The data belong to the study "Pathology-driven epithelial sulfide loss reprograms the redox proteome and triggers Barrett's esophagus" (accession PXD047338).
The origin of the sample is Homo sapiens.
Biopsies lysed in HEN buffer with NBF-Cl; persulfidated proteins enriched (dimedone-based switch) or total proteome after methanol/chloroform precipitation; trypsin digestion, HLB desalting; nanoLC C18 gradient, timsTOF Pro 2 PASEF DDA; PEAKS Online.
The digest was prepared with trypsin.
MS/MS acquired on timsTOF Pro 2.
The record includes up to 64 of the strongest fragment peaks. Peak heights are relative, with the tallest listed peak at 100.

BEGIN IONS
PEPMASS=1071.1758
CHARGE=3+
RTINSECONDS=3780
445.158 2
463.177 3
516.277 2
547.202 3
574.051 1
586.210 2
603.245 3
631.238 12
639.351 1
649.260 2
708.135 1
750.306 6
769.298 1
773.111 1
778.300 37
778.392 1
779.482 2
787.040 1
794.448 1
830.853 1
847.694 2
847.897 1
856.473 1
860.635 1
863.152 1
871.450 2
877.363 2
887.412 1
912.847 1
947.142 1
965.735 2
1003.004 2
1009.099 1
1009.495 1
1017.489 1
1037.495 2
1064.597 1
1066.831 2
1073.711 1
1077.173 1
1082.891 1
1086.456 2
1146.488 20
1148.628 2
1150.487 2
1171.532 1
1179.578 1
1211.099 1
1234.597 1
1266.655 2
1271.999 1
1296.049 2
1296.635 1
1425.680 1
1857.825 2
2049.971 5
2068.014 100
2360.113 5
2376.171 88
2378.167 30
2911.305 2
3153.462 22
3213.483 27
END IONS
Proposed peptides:
- DAEEWFHTKSAELNKEVSTNTAM[Oxidation]IQTSK - 0.90
Formula: C137H215N37O50S
Monoisotopic mass: 3210.5139 Da
Precursor mass error: -2.6 ppm
Matched intensity: 38%
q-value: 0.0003
Protein match: Keratin, type I cytoskeletal 13 (KRT13, P13646)
Protein's organism: Homo sapiens
Stretches of unproven order: D1-E4, H7-K9, S10-K15, V17-T19, N20-K28
Annotated peaks:
- 1009.495: y9
- 1296.635: y12 +VST
- 1425.680: y13 +E
- 2068.014: y19
- 445.158: b4
- 631.238: b5 +W
- 778.300: b6 +F
- 1179.578: y11-H2O
- 750.306: a6